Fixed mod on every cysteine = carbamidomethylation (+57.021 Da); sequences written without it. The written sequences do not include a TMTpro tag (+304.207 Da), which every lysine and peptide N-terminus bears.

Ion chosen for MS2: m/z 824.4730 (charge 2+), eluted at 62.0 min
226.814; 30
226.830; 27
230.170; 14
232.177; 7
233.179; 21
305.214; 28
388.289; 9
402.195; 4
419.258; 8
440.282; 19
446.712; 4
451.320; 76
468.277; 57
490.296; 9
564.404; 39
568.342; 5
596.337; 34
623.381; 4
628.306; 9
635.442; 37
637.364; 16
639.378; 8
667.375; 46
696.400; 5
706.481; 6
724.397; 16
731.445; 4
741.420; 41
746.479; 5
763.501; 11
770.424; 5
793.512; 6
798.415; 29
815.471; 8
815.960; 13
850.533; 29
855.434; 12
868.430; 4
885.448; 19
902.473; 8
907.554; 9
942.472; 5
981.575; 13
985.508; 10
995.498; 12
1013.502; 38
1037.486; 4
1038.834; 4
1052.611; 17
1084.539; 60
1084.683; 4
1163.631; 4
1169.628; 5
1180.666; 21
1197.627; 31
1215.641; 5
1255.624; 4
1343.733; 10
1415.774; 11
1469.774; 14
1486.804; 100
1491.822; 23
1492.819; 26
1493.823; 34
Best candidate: YQAMSQALK
Estimated probability: 99%
PTMs: only the fixed ones; Error: +0.2 ppm; Explained intensity: 56%; Cleavages seen: 8 of 8; Organism: Bdellovibrio bacteriovorus; Order not shown by the fragments: none
What each peak is: 305.214: cleaved tag, 440.282: a1, 451.320: y1, 468.277: b1, 564.404: y2, 568.342: a2, 596.337: b2, 635.442: y3, 639.378: a3, 667.375: b3, 746.479: y4-NH3, 763.501: y4, 770.424: a4, 798.415: b4, 815.471: p-H2O++, 815.960: p-NH3++, 850.533: y5, 885.448: b5, 981.575: y6, 985.508: a6, 995.498: b6-H2O, 1013.502: b6, 1052.611: y7, 1084.539: b7, 1169.628: a8, 1180.666: y8, 1197.627: b8

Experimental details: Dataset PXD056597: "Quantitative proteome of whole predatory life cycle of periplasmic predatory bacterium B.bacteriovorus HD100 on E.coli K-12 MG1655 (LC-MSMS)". Sample species: Bdellovibrio bacteriovorus HD100. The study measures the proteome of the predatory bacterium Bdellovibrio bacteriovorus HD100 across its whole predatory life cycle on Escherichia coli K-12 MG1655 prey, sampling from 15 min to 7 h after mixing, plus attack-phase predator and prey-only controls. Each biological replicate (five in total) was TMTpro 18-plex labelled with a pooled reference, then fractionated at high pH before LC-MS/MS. Recorded for this sample: strain: HD100 and K-12 MG1655; material: cell pellet; genotype: wild type; medium: Ca/HEPES buffer. Peptides were produced with trypsin as the protease. Measurements were performed with Orbitrap Fusion Lumos as the instrument.